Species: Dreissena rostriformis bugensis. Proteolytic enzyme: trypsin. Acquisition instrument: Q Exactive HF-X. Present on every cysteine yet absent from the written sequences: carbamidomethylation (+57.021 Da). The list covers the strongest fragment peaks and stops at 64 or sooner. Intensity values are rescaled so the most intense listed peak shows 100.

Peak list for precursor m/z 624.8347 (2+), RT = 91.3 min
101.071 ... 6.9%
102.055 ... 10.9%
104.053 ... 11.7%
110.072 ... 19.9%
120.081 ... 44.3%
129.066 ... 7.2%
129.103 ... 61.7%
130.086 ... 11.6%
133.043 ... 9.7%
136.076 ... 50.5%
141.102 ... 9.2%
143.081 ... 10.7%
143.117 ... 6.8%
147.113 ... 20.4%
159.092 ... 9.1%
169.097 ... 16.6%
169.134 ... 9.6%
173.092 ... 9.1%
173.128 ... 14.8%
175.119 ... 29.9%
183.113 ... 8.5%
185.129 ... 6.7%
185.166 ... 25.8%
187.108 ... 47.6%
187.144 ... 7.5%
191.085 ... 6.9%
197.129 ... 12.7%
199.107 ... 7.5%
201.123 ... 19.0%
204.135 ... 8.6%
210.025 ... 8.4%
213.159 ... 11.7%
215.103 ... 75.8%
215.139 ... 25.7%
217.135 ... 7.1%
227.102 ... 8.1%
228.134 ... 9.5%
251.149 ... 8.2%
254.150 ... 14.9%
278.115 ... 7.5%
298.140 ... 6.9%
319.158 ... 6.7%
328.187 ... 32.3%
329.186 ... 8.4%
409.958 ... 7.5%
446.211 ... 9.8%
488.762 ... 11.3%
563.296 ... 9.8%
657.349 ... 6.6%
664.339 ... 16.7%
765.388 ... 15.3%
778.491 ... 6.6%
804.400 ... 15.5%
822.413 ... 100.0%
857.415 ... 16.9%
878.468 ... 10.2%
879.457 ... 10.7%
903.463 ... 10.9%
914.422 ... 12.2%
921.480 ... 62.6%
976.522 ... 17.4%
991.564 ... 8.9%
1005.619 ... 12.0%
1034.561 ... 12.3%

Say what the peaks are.
y1 at 175.119, y5 at 563.296, y6 at 664.339, y7 at 765.388, y8 at 822.413, y9 at 921.480, y10 at 1034.561, b2 at 215.103, b3 at 328.187, y8-H2O at 804.400, y9-H2O at 903.463, a2 at 187.108, imm(M) at 104.053

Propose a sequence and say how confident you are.
#1 DVIVGTTGMLSR [confident, 99%]

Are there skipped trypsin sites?
None.

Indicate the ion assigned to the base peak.
m/z 822.413 corresponds to y8, i.e. the last 8 residues (GTTGMLSR), charge 1+.

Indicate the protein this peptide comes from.
2-hydroxyacyl-CoA lyase 2 (DPMN_187133, A0A9D4DQY9, Dreissena polymorpha), residues 344 to 355.